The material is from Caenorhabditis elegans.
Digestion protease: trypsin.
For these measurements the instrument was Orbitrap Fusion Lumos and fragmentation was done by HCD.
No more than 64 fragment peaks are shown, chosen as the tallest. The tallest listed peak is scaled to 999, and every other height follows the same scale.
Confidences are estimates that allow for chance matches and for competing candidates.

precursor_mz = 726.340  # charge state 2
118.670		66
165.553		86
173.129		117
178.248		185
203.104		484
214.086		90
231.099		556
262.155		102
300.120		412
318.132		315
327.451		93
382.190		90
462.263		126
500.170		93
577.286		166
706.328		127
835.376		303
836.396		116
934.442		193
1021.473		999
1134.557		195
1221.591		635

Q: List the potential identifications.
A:
1. TESISVEEDESVK, probability 99%

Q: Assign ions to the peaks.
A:
203.10	a2
231.10	b2
300.12	b3-H2O
318.13	b3
462.26	y4
577.29	y5
706.33	y6
835.38	y7
934.44	y8
1021.47	y9
1134.56	y10
1221.59	y11